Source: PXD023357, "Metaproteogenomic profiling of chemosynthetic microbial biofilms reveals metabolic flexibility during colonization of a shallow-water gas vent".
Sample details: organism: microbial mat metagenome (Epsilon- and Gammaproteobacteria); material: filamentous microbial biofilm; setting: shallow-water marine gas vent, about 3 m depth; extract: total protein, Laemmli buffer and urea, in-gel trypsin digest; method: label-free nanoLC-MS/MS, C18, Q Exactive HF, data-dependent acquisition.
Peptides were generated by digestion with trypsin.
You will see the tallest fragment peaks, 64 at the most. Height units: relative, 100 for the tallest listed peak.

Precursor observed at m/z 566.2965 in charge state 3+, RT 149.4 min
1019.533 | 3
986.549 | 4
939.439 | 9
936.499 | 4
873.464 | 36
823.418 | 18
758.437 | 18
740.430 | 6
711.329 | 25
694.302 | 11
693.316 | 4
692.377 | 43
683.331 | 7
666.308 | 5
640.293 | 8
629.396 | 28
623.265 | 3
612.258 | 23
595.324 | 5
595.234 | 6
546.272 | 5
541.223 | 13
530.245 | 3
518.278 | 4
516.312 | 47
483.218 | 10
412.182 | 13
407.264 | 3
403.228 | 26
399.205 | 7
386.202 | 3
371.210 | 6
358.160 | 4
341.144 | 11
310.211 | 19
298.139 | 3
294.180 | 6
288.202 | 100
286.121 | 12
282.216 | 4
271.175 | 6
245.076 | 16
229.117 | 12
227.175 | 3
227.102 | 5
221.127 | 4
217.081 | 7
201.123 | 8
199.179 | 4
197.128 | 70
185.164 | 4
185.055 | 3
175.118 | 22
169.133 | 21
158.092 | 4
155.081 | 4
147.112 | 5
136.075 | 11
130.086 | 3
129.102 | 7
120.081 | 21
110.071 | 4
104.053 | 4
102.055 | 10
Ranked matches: {"APENAEVIDELLDLR": "99%"}
Modifications: none; Calculated monoisotopic mass: 1695.8679 Da; Matched intensity: 63%; Backbone bonds with an ion: 12 of 14; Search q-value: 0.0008; Precursor neutral mass: 1695.868 Da
Ions assigned: 102.055 E immonium | 158.092 y1-NH3+ | 175.118 y1+ | 199.179 int LL-CO | 201.123 int EV-CO | 217.081 int DE-CO | 227.102 int PE | 227.175 int LL | 229.117 int EV | 245.076 int DE | 271.175 y2-NH3+ | 288.202 y2+ | 298.139 b3+ | 341.144 int PEN | 358.160 int IDE | 371.210 y6-NH3++ | 386.202 y3-NH3+ | 403.228 y3+ | 412.182 b4+ | 483.218 b5+ | 516.312 y4+ | 541.223 int PENAE | 595.234 b6-NH3+ | 612.258 b6+ | 629.396 y5+ | 640.293 int PENAEV | 683.331 a7+ | 693.316 b7-H2O+ | 694.302 b7-NH3+ | 711.329 b7+ | 740.430 y6-H2O+ | 758.437 y6+ | 873.464 y7+ | 939.439 b9+ | 986.549 y8+